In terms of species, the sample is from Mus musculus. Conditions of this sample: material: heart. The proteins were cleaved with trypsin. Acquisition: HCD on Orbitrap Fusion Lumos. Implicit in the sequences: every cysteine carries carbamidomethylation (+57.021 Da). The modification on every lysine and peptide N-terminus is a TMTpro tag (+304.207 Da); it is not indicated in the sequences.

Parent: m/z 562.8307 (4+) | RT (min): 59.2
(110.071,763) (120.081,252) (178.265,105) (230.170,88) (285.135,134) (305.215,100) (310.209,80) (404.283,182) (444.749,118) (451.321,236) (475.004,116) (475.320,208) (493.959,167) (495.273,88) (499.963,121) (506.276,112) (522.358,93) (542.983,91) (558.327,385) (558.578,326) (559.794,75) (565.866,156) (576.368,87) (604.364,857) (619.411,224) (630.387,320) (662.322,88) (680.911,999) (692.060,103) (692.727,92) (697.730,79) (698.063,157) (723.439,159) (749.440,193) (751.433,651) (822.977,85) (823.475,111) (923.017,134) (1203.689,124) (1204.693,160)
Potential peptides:
1) VAEFHTELERLPAK: 99%
Precursor mass error: +2.9 ppm
Matched intensity: 84%
Source protein: 26S proteasome non-ATPase regulatory subunit 8 (Psmd8, Q9CX56)
Protein's organism: Mus musculus
Neutral mass: 2247.294 Da
Order not fixed by the main ion series: L8-R10
Matched peaks:
y9^2+	680.91
b3	604.36
Imm-H	110.07
b4	751.43
precursor-H2O^4+	558.33
precursor-NH3^4+	558.58
y8^2+	630.39
Imm-F	120.08
y1	451.32
y3	619.41
b2	475.32
y10^2+	749.44
b1	404.28
a4	723.44
y7^2+	565.87
y13^2+	923.02
internal FH	285.14
y10^3+	499.96
b5^2+	444.75
b10^3+	506.28
y11^2+ isotope	823.48
whole tag	305.22
y2	522.36
b6^2+	495.27
a3	576.37
y11^2+	822.98
y3^2+	310.21
b7^2+	559.79